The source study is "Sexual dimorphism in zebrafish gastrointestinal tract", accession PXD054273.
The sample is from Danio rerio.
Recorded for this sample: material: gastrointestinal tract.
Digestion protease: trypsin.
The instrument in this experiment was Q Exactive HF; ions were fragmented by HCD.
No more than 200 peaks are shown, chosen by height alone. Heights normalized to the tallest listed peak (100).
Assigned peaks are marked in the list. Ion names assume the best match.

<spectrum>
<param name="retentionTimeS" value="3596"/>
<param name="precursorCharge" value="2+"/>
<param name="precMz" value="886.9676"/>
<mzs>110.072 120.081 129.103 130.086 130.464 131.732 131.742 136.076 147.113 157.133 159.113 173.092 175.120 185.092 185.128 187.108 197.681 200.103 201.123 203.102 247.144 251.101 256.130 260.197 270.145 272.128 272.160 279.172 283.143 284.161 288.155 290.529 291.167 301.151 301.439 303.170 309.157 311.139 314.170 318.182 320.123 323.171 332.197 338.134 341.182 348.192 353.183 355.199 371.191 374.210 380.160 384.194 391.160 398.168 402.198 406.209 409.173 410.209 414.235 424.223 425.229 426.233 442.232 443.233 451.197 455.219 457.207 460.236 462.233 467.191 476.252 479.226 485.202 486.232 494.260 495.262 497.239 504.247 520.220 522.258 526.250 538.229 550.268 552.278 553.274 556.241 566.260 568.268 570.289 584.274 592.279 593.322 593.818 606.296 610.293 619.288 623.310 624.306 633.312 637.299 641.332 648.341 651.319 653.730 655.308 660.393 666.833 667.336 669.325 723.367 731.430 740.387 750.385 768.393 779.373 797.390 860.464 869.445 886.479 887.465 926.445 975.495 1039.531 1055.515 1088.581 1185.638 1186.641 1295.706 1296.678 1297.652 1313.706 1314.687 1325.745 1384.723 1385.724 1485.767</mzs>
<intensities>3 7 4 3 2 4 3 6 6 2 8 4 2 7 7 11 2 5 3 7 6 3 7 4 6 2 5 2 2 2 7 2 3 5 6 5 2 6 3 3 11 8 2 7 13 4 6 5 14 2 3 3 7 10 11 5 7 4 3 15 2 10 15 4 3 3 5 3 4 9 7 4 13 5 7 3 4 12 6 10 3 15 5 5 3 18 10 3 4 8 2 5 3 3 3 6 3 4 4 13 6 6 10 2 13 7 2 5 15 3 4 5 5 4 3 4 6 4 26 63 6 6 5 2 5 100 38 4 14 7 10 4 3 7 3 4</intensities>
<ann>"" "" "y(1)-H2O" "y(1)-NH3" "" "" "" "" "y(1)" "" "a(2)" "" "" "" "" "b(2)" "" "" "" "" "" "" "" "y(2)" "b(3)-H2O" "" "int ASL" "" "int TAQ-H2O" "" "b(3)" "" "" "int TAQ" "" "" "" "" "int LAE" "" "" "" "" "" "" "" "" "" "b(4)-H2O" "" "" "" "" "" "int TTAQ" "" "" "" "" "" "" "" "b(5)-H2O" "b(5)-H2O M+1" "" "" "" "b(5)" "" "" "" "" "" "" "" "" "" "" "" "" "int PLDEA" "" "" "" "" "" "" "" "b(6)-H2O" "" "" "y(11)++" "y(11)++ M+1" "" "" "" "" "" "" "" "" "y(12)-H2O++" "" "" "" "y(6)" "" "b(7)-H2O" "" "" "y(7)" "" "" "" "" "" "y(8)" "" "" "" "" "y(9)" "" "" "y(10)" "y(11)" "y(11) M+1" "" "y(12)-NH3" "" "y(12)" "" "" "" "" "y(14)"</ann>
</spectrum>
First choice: SVTTAQPLDEASLAELK
Conf.: 0.99
Modified residues: none; Elemental formula: C76H129N19O29; Error: +0.2 ppm; Backbone bonds with an ion: 11 of 16; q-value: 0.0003; Species: Danio rerio; Stretches of unproven order: S1-V2, T4-A5, S12-E15